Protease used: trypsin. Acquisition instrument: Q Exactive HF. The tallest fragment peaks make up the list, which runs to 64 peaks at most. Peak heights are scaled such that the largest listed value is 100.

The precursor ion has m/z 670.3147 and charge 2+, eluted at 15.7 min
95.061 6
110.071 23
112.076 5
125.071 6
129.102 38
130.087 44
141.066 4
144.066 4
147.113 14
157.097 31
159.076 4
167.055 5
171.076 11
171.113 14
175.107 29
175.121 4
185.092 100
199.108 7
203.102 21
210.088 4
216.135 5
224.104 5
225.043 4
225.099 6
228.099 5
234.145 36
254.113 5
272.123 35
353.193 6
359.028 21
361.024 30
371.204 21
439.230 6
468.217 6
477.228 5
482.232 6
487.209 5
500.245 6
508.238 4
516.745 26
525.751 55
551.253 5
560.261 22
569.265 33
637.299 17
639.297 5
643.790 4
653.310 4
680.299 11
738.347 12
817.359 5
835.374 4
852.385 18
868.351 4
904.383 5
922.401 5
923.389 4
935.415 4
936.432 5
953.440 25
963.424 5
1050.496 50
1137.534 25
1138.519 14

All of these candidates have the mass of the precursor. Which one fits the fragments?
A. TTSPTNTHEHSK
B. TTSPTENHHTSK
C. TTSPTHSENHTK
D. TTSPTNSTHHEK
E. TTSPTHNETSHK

A
Matches among the b and y ions: 14 for A, 10 for B, 9 for C, 10 for D and 10 for E.

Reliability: very strong, 99%
Peak assignments:
147.113	y1
234.145	y2
371.204	y3
500.245	y4
637.299	y5
738.347	y6
852.385	y7
953.440	y8
477.228	y8++
1050.496	y9
525.751	y9++
1137.534	y10
569.265	y10++
203.102	b2
129.102	y1-H2O
130.087	y1-NH3
216.135	y2-H2O
353.193	y3-H2O
482.232	y4-H2O
835.374	y7-NH3
935.415	y8-H2O
936.432	y8-NH3
468.217	y8-H2O++
516.745	y9-H2O++
560.261	y10-H2O++
185.092	b2-H2O
272.123	b3-H2O
175.107	a2
171.113	internal PT-CO
199.108	internal PT
225.099	internal HS
551.253	internal PTNTH
680.299	internal PTNTHE
110.071	imm H